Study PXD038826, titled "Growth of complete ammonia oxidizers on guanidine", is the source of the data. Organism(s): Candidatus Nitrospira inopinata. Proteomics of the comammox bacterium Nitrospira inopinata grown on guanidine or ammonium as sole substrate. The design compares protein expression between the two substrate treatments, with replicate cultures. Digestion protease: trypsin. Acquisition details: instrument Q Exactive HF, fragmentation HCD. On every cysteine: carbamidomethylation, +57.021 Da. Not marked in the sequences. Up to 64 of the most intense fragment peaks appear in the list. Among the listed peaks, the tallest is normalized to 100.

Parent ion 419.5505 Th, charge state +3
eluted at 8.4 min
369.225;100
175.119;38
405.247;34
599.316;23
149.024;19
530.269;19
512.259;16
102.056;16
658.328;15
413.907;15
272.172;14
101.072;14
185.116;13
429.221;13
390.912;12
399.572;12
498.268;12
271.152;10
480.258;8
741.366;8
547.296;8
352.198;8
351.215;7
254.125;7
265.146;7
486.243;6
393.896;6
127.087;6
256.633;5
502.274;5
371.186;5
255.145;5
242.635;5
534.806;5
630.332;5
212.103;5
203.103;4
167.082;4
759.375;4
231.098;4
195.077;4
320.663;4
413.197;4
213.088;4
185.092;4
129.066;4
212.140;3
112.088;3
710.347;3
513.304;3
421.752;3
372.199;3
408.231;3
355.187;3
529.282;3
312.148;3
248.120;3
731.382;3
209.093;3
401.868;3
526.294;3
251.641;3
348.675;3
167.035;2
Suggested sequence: NRTGTQTEPPR
Conf.: 0.99
PTMs: none
Molecular formula: C50H85N19O19
Theoretical neutral mass: 1255.6269 Da
Mass error: +2.2 ppm
Backbone bonds with an ion: 9 of 10
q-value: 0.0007
Protein's organism: Candidatus Nitrospira
Order not fixed by the main ion series: N1-R2
Peak annotations:
mz,ion
175.119,y1 +R
272.172,y2 +P
369.225,y3 +P
185.116,y3++
498.268,y4 +E
599.316,y5 +T
271.152,b2 +NR
372.199,b3 +T
429.221,b4 +G
530.269,b5 +T
658.328,b6 +Q
759.375,b7 +T
255.145,y2-NH3
351.215,y3-H2O
352.198,y3-NH3
480.258,y4-H2O
710.347,y6-NH3
355.187,y6-H2O++
254.125,b2-NH3
512.259,b5-H2O
256.633,b5-H2O++
320.663,b6-H2O++
741.366,b7-H2O
371.186,b7-H2O++
502.274,a5
630.332,a6
731.382,a7
203.103,int(TE-CO)
213.088,int(TE-H2O)
231.098,int(TE)
101.072,imm. Q
102.056,imm. E
112.088,imm. R-NH3